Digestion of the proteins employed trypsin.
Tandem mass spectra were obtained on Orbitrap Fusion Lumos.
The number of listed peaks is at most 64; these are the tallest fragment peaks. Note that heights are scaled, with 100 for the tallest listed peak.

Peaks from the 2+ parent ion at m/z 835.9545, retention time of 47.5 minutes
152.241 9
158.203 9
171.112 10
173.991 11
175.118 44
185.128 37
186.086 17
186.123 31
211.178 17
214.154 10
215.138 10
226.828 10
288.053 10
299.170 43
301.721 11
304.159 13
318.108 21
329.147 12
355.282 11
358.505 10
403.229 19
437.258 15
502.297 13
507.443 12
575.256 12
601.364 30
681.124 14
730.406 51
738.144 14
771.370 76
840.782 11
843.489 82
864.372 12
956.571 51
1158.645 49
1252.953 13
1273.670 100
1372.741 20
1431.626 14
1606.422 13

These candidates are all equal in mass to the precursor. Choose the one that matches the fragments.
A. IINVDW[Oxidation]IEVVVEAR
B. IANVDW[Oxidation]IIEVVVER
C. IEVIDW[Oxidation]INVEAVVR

The answer is B.

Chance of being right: 90%
Labelled peaks: y1 (175.118), b2 (185.128), AN internal (186.086), b3 (299.170), y2 (304.159), DW[Oxidation] internal (318.108), y3 (403.229), y4 (502.297), y5 (601.364), y6 (730.406), y7 (843.489), y8 (956.571), y9 (1158.645), y10 (1273.670), y11 (1372.741)